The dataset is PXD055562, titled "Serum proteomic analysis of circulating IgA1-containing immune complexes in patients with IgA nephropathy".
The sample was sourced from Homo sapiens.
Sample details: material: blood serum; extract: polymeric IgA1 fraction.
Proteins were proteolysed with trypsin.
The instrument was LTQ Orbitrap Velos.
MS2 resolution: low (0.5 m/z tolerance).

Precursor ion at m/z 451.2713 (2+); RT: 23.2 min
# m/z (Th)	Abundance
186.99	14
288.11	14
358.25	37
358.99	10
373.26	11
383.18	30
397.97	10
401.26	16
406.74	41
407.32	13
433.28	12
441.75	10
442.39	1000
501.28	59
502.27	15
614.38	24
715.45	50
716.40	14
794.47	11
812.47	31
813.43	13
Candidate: DAVDKLLK
How sure: probable, 90%
Next best: -
Chemical formula: C40H72N10O13 | Precursor mass error: +0.0 ppm | From protein: Protein S100-P (S100P, P25815) | Position in protein: 52-59 | Organism: Homo sapiens | Neutral mass: 900.528 Da | Order taken from the database: D1-A2, V3-K8
Peak labels: y6 at 715.45, y6++ at 358.25, b4-H2O at 383.18, a6 at 614.38, precursor-H2O++ at 442.39, y6 iso1 at 716.40